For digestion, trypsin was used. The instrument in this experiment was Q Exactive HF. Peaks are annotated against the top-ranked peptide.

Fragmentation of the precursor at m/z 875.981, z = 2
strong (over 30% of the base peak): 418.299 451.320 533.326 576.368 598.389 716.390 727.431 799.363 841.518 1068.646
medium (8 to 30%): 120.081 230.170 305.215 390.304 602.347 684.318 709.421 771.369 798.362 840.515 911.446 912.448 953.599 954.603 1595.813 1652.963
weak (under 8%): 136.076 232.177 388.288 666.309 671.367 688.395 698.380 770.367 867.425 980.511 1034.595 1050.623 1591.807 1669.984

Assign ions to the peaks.
y(1) +K[TMTpro] at 451.320, y(2) +F at 598.389, y(3) +E at 727.431, y(4) +L at 840.515, y(5) +L at 953.599, b(1) +[TMTpro]-I at 418.299, b(2) +D at 533.326, b(3) +C[Trioxidation] at 684.318, b(4) +N at 798.362, b(5) +L at 911.446, y(3)-H2O at 709.421, y(6)-NH3 at 1050.623, b(3)-H2O at 666.309, a(1) at 390.304, a(4) at 770.367, immonium F at 120.081, whole tag at 305.215

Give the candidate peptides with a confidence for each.
[TMTpro]-IDC[Trioxidation]NLLEFK[TMTpro] (highly likely, 90%)

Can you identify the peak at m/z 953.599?
The peak at m/z 953.599 is assigned to y(5), which represents the last 5 residues (LLEFK), charge 1+.

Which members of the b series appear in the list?
b1, b2, b3, b4 and b5.